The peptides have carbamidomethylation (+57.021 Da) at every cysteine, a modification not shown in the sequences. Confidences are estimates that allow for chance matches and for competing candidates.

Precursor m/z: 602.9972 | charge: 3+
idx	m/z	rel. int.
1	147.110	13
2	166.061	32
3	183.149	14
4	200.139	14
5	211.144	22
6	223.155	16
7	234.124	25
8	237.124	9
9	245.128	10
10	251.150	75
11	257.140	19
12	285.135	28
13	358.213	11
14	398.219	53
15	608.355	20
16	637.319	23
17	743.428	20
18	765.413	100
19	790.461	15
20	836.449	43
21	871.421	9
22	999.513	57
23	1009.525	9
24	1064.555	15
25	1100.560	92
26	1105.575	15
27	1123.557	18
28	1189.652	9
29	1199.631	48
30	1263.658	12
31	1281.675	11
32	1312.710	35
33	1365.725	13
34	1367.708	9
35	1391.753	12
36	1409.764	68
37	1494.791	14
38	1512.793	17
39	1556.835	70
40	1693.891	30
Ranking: {"IHFPLVTYAPVISAEK, carrying a sodium ion in place of a proton (+21.982 Da) at an undetermined site": 0.90}
Neutral mass: 1805.970 Da
Matched peaks: {"int(PL-CO)": 183.149, "int(PL)": 211.144, "a2": 223.155, "int(FP)": 245.128, "b2": 251.150, "int(HF-CO)": 257.140, "int(HF)": 285.135, "int(FPL)": 358.213, "b3": 398.219, "b5": 608.355, "y7": 765.413, "b7-H2O": 790.461, "y8": 836.449, "y9": 999.513, "y10": 1100.560, "y11": 1199.631, "y12": 1312.710, "y13-H2O": 1391.753, "y13": 1409.764, "y14": 1556.835, "y15": 1693.891}

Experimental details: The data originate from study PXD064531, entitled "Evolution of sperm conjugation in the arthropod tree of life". The sample: organism: Cuerna striata; material: spermatostyles (pooled from several males); extract: SDS-PAGE gel slice, in-gel tryptic digest; fraction: gel slice 2. Proteins were proteolysed with trypsin. MS instrument: Orbitrap Fusion Lumos.